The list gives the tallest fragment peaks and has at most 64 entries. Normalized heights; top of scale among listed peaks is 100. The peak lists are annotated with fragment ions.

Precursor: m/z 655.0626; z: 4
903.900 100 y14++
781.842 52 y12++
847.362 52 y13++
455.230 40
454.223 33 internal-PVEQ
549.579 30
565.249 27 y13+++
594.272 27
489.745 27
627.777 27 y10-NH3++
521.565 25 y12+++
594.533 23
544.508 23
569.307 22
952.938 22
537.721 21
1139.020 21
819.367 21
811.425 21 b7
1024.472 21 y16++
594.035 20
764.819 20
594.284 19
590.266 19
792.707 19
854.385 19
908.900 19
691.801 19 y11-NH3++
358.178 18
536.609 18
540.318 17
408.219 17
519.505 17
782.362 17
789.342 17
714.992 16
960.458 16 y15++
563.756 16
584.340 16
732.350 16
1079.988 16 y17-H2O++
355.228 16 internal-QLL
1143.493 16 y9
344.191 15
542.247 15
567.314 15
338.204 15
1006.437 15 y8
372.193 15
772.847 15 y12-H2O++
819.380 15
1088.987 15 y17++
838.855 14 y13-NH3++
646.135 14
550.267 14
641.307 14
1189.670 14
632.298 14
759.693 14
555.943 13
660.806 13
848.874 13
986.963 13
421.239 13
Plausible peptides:
- LMPVEQLLMYQQHTSHYDLDR (prob. 90%)
Calculated mass: 2616.2465 Da | Intensity explained: 37% | Backbone bonds with an ion: 8 of 20

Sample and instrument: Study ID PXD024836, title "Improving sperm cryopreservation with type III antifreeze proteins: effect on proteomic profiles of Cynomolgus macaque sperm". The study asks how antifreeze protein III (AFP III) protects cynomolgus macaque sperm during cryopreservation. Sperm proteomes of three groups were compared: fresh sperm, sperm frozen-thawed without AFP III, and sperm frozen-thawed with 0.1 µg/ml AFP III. Protease: trypsin. Instrument for these spectra: timsTOF Pro.